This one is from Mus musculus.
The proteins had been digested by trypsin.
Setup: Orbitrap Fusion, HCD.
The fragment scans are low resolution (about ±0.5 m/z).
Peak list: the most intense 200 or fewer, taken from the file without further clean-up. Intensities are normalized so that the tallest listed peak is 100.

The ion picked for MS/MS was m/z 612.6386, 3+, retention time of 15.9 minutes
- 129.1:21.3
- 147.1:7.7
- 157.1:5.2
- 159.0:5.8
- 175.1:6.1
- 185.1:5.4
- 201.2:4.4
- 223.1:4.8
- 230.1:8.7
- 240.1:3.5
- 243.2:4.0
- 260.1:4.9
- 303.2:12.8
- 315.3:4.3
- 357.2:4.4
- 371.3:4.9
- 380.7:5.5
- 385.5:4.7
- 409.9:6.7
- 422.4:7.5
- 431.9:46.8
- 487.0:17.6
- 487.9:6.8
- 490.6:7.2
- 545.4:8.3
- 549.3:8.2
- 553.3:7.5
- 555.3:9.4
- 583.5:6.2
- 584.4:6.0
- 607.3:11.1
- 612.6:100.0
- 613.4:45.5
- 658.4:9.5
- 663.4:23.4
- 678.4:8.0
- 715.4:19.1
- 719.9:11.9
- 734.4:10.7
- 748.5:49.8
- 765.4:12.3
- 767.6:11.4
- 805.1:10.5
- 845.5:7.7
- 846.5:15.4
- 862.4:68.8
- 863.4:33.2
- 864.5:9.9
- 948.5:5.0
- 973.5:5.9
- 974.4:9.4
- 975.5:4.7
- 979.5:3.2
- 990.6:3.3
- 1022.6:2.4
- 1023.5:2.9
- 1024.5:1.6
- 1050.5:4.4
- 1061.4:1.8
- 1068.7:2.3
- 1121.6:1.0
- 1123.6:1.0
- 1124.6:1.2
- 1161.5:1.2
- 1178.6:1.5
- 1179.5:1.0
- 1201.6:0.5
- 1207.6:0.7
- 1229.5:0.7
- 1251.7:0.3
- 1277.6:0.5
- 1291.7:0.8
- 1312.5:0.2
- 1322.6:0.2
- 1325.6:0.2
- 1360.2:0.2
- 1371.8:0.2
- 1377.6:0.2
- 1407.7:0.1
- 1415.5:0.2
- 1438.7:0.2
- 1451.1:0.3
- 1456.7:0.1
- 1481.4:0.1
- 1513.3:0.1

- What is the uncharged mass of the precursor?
  The neutral mass is 1834.894 Da, from (m/z − 1.00728) × 3.

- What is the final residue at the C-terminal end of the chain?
  Lysine [K].

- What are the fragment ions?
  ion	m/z
y4	549.3
y5 +E	678.4
y6 +S	765.4
y7 +P	862.4
y8 +Q	990.6
y9 +M	1121.6
y10 +G	1178.6
y11 +L	1291.7
b2 +SS	175.1
b5 +KEI	545.4
b6 +L	658.4
b7 +G	715.4
b8 +M	846.5
b9 +Q	974.4
y1-H2O	129.1
y8-NH3	973.5
b2-H2O	157.1
y2 or b3	303.2
y13(2+) or b14(2+)	767.6
y7+i	863.4
b9+i	975.5
y10+i	1179.5

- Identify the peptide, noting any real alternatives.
  #1 SSKEILGMQPSEMDRK	near certain, 99%

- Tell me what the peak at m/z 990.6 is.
  Ion: y8. m/z: 990.6. Corresponds to the last 8 residues (QPSEMDRK), charge 1+.